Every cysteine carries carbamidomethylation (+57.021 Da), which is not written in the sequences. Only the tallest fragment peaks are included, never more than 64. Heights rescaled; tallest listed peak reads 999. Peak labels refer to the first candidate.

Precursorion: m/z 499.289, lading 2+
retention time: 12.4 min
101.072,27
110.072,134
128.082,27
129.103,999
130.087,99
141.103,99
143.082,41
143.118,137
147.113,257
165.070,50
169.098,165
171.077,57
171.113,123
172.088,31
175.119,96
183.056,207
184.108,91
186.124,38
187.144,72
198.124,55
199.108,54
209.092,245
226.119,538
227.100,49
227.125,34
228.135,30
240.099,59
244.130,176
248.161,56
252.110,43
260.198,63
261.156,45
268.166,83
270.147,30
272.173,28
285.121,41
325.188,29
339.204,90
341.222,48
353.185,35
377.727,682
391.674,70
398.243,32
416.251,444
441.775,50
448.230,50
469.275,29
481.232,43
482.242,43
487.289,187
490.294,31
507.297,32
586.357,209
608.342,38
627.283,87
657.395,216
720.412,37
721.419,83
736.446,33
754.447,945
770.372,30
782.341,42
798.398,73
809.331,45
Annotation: 147.113 y1 | 248.161 y2 | 416.251 y4 | 487.289 y5 | 586.357 y6 | 657.395 y7 | 754.447 y8 | 377.727 y8++ | 441.775 y9++ | 244.130 b2 | 129.103 y1-H2O | 130.087 y1-NH3 | 398.243 y4-H2O | 469.275 y5-H2O | 226.119 b2-H2O | 227.100 b2-NH3 | 141.103 int PA-CO | 143.118 int AV-CO | 169.098 int PA | 171.113 int AV | 268.166 int PAV | 270.147 int PAT | 339.204 int PAVA | 507.297 int PAVAPA
Interpretation: DKPAVAPATK [0.99]
Modifications: none
Bond coverage: 8 of 9
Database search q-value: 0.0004
Taxon: Homo sapiens
Residues the ladder does not order: P7-A8

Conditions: The sample comes from Homo sapiens. Conditions of this sample: run type: pooled QC; method: Q Exactive HF-X, label-free data-dependent acquisition, unfractionated. Proteins were proteolysed with trypsin. Fragmentation was done with HCD.